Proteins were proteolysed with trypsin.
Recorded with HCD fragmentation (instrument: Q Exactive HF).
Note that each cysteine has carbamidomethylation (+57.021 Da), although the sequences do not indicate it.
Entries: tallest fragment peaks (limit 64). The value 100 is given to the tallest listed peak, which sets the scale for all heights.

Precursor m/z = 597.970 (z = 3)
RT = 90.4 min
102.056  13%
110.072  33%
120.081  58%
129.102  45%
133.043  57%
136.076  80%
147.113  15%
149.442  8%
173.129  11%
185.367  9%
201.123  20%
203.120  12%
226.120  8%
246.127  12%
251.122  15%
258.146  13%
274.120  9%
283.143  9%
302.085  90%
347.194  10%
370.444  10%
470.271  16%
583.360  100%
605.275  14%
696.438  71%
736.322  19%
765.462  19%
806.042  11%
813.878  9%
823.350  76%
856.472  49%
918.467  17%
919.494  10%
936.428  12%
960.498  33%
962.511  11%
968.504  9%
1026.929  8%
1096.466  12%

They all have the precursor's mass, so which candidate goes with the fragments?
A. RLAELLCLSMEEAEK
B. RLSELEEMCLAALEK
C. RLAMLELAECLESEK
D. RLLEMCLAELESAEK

Option A. Matched b and y ions by option: 11 for A, 1 for B, 1 for C and 2 for D.

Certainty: near certain
Peak assignments: 102.056 -> E immonium | 129.102 -> y1-H2O | 133.043 -> C(cam) immonium | 147.113 -> y1 | 258.146 -> y2-H2O | 347.194 -> y3 | 470.271 -> b4 | 583.360 -> b5 | 605.275 -> y5 | 696.438 -> b6 | 736.322 -> y6 | 823.350 -> y7 | 856.472 -> b7 | 936.428 -> y8 | 1096.466 -> y9